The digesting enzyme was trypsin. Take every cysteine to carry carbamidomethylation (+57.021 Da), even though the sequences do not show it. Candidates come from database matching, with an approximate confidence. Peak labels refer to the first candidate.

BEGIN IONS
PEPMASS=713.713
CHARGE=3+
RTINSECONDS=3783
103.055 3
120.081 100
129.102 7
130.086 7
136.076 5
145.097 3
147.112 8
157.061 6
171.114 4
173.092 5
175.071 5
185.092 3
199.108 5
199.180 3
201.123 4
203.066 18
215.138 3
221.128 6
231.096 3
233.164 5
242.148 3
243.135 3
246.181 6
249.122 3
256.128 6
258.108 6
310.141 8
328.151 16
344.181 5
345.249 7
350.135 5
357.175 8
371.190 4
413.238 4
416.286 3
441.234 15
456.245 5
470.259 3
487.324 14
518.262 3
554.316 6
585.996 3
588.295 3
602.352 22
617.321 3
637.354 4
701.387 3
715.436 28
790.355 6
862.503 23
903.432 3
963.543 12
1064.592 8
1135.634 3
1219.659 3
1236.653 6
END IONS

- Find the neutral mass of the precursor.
  2138.117 Da, from (m/z − 1.00728) × 3.

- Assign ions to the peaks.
    147.11 y1
  246.18 y2
  345.25 y3
  416.29 y4
  487.32 y5
  602.35 y6
  715.44 y7
  862.50 y8
  963.54 y9
  1064.59 y10
  1135.63 y11
  203.07 b2
  350.14 b3
  790.36 b7
  903.43 b8
  129.10 y1-H2O
  130.09 y1-NH3
  1219.66 y12-NH3
  175.07 a2
  145.10 internal TA-CO
  171.11 internal AV
  173.09 internal TA
  199.11 internal PT
  215.14 internal IT
  221.13 internal TF-CO
  231.10 internal TE
  242.15 internal AAV
  243.14 internal EL
  249.12 internal TF
  258.11 internal DAA
  310.14 internal PTE-H2O
  328.15 internal PTE
  344.18 internal TEL
  357.18 internal DAAV
  371.19 internal IDAA
  441.23 internal PTEL
  554.32 internal PTELI
  120.08 imm. F

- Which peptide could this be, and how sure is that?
  SDFPTELITATTFIDAAVVK
Probability: 99%

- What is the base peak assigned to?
  m/z 120.081: imm. F, the immonium ion of phenylalanine.

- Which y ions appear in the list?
  y1, y2, y3, y4, y5, y6, y7, y8, y9, y10 and y11.